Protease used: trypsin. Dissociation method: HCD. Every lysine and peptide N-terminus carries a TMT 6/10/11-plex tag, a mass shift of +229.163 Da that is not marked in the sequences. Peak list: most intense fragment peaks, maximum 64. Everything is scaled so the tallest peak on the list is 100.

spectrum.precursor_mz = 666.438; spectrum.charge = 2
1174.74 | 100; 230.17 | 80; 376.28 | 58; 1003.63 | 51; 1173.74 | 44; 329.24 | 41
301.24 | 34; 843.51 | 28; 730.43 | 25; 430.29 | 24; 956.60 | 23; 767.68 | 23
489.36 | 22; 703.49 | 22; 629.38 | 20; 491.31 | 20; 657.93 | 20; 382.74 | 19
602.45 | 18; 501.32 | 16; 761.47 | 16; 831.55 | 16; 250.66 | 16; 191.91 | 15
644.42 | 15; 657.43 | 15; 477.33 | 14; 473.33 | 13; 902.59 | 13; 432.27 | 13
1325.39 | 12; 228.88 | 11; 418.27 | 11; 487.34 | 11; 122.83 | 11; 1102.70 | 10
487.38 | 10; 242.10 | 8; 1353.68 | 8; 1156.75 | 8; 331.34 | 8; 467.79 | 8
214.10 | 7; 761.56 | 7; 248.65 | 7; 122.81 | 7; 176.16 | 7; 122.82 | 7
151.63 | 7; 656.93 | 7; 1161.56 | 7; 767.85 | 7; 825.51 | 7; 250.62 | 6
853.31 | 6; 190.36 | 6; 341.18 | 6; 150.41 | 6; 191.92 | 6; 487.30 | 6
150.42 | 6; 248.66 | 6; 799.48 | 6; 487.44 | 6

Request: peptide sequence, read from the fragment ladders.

With m/z 666.438 and charge 2+, the precursor has a neutral mass of 1330.861 Da.

The y series goes from the C-terminus, and its starting value is water plus a proton (19.018):
y1 376.28: +357.26 = K(+229.16)
y2 489.36: +113.08 = L/I
y3 602.45: +113.09 = L/I
y4 703.49: +101.04 = T
y5 831.55: +128.06 = Q
y6 902.59: +71.04 = A
y7 1003.63: +101.04 = T
Gap from the last y ion to MH+: 328.24 = V with the terminal +229.16

Beginning at a proton (1.007), read the b ions from the N-terminus:
b1 329.24: +328.23 = V with the terminal +229.16
b2 430.29: +101.05 = T
b3 501.32: +71.03 = A
b4 629.38: +128.06 = Q
b5 730.43: +101.05 = T
b6 843.51: +113.08 = L/I
b7 956.60: +113.09 = L/I
From the end of the b ladder to the whole peptide (MH+, less water): 357.26 = K(+229.16)

Answer: the peptide is VTAQTLIK, with calculated mass 1330.859 Da. These steps cannot tell L from I.

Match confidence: 0.99
Fragment annotation: whole tag = 230.17 | a(1) = 301.24 | b(1) = 329.24 | y(1) = 376.28 | b(2) = 430.29 | a(3) = 473.33 | y(2) = 489.36 | b(3) = 501.32 | y(3) = 602.45 | b(4) = 629.38 | parent-H2O++ = 657.43 | parent-NH3++ = 657.93 | y(4) = 703.49 | b(5) = 730.43 | b(6)-H2O = 825.51 | y(5) = 831.55 | b(6) = 843.51 | y(6) = 902.59 | b(7) = 956.60 | y(7) = 1003.63